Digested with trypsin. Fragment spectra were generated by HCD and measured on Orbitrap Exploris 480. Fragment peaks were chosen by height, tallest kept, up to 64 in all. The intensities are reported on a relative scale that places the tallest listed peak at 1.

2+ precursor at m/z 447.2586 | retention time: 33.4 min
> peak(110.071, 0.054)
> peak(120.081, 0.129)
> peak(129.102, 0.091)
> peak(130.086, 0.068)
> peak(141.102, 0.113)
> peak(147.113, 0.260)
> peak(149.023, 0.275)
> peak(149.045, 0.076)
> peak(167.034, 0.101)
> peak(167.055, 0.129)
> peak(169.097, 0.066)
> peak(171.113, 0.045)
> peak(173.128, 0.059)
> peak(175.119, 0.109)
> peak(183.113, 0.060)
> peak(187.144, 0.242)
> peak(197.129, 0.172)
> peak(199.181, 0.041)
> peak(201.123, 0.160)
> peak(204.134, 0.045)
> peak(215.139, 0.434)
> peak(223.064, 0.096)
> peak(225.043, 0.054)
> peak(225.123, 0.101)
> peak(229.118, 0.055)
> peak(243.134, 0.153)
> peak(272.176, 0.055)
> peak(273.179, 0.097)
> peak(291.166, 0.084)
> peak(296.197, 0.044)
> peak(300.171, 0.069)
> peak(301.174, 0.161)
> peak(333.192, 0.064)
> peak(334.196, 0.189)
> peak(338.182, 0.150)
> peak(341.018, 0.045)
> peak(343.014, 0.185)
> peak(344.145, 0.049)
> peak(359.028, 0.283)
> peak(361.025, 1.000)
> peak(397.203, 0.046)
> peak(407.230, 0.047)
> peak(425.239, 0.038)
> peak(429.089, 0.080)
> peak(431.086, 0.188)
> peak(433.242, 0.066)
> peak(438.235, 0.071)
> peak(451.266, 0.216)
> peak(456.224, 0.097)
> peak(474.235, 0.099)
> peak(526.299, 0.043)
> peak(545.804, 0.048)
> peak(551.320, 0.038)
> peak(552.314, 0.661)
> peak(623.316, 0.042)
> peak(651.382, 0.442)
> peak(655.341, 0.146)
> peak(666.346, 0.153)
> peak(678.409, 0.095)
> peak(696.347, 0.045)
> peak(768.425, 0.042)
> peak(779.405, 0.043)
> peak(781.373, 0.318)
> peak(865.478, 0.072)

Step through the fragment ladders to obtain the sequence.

Precursor (2+) at m/z 447.2586: neutral mass 892.503 Da.

Reading from the C-terminal end, the y series starts at water plus a proton (19.018):
y1 175.119: +156.101 = R
y2 338.182: +163.063 = Y
y3 451.266: +113.084 = L/I
y4 552.314: +101.048 = T
y5 651.382: +99.068 = V
Beyond the last y ion, up to the whole peptide (MH+): 242.13 = a gap that fits E + L/I, or K + N (order open)

Combined: <242.13>VTLYR. These steps give only the mass of each gap. L = Leu or Ile.

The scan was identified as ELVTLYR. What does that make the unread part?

EL weighs 242.127, for the gap of 242.13.
Its calculated mass is 892.502 Da, and the precursor gives 892.503.

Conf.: 99%
Fragment matches: y1 = 175.119 | a2 = 215.139 | b2-H2O = 225.123 | b2 = 243.134 | y2 = 338.182 | b4-H2O = 425.239 | y3 = 451.266 | y4 = 552.314 | y5 = 651.382
Likely also present: IDDLFSGK/2 at m/z 447.73, with y1 = 147.113 | y2 = 204.134 | b2 = 229.118 | y3 = 291.166 | b3 = 344.145 | y4 = 438.235 | y5 = 551.320 | y6 = 666.346 | y7 = 781.373